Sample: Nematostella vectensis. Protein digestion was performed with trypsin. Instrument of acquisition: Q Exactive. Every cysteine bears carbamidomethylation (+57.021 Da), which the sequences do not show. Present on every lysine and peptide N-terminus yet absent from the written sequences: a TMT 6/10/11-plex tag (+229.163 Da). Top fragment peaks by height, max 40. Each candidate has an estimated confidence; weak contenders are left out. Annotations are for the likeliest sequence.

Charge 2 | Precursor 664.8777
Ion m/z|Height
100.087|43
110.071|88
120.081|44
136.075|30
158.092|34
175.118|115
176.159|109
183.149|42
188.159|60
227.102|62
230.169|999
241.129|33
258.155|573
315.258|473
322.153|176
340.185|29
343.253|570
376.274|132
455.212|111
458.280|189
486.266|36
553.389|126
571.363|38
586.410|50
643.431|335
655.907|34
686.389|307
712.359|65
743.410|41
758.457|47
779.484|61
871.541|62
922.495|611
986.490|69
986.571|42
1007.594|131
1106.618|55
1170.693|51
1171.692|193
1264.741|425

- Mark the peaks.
  230.169 is whole tag, 922.495 is y8-CH4SO, 258.155 is y2-CH4SO, 343.253 is b1, 315.258 is a1, 322.153 is y2, 1007.594 is b7, 553.389 is b3, 175.118 is y1, 455.212 is int(PEID), 986.490 is y8, 712.359 is y6-CH4SO, 779.484 is b5, 486.266 is y4-CH4SO, 158.092 is y1-NH3, 340.185 is int(LPE)

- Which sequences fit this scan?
  IPLPEIDM(ox)R, 0.99

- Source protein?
  Mitochondrial-processing peptidase subunit beta (NEMVEDRAFT_v1g168160, A7S9Y6), residues 429 to 437.